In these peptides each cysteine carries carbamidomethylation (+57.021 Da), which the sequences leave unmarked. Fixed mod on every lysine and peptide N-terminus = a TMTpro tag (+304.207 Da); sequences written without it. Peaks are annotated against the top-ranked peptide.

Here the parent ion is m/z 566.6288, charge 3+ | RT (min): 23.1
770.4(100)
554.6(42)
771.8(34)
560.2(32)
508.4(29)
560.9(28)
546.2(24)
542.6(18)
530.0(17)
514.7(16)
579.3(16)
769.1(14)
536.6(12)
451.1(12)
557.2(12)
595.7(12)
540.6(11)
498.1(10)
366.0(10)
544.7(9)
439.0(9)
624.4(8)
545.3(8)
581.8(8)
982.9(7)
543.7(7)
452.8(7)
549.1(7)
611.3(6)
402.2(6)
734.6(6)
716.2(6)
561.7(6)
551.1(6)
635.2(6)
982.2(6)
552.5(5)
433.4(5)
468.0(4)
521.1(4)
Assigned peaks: 451.1 (y1), 508.4 (y2), 579.3 (y3), 716.2 (y4), 439.0 (y5++), 982.2 (b5), 560.2 (b6++), 595.7 (b7++), 551.1 (b6-H2O++), 624.4 (b8++ or y8-H2O++)
Peptide call: QQCTCHAGK
Confidence: 0.99
Modifications: only the fixed ones
Molecular formula: C57[13C]14H118N18[15N]4O21S2
Precursor error: +0.7 ppm
Share of listed intensity explained: 23%
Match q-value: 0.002
Source protein: IgGFc-binding protein (FCGBP, Q9Y6R7)
Position in protein: 1607-1615
Organism: Homo sapiens
Precursor neutral mass: 1696.865 Da
Stretches of unproven order: Q1-T4

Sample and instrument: Species: Homo sapiens. Peptides were generated by digestion with trypsin. The spectra come from Orbitrap Fusion Lumos, and fragmentation was by CID. Fragment m/z values are accurate only to about 0.5.